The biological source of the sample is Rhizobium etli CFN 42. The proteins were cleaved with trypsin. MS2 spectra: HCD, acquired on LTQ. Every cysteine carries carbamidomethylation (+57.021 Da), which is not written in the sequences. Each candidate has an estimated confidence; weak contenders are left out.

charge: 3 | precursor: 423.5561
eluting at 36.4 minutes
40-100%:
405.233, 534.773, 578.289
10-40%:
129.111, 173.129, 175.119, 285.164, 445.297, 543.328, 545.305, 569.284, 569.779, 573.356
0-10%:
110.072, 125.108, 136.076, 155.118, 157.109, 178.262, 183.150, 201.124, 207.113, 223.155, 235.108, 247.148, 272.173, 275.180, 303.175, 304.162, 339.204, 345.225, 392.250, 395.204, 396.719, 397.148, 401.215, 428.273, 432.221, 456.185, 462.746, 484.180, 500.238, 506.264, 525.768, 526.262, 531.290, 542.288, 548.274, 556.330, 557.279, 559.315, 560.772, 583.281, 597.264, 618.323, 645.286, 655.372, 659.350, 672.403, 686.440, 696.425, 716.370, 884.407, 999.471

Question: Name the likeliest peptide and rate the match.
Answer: LSGSDHIMRPR
Confidence: 99%
Alternative assignments: none found

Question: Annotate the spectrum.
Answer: imm. H at 110.072, y1-H2O at 157.109, a2 at 173.129, y1 at 175.119, b2 at 201.124, y2 at 272.173, y6-NH3(2+) at 396.719, int GSDH at 397.148, y6(2+) at 405.233, y3 at 428.273, y7(2+) at 462.746, y8(2+) at 506.264, y9-H2O(2+) at 525.768, y9-NH3(2+) at 526.262, y9(2+) at 534.773, y4-NH3 at 542.288, y4 at 559.315, y10-H2O(2+) at 569.284, y10-NH3(2+) at 569.779, y10(2+) at 578.289, b6 at 597.264, y5-NH3 at 655.372, y5 at 672.403
Likely co-fragmented peptide: MGQADGLR/2 at m/z 424.21, with y3 at 345.225, y5 at 531.290, y6 at 659.350, y7 at 716.370